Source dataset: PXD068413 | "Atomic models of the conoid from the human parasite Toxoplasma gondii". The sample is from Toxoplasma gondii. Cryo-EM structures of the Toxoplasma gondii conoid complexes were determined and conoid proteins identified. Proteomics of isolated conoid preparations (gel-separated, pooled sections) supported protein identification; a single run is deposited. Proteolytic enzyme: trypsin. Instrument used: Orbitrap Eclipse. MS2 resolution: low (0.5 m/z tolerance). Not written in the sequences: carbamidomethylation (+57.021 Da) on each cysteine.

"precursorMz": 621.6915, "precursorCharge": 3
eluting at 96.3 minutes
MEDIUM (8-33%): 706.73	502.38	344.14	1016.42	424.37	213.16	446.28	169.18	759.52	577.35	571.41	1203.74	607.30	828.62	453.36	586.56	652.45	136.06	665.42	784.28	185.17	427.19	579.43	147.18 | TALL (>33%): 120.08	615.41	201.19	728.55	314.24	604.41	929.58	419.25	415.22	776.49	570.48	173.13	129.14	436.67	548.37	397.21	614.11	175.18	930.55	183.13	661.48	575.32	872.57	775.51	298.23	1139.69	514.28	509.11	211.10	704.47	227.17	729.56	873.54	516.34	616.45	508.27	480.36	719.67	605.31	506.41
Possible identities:
#1 SLLLPLSPLGPAEEASLR 0.99
Modified residues: none
Error: +0.7 ppm
Cleavages seen: 10 of 17
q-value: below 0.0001
Protein match: Centrin-binding protein SFI1 (SFI1, S8F258)
Protein positions: 1412-1429
Taxon: Toxoplasma gondii
Measured neutral mass: 1862.053 Da
Order taken from the database: S1-L2, L4-L6, P8-L9, P11-A12, A15-L17
Peak identities:
y1: 175.18
y4: 446.28
y5: 575.32
y6: 704.47
y8: 872.57
y9: 929.58
y11: 1139.69
y11(2+): 570.48
y12(2+): 614.11
b2: 201.19
b3: 314.24
b2-18: 183.13
b5-18: 506.41
a2: 173.13
y7 or y15(2+): 775.51
y9 iso1: 930.55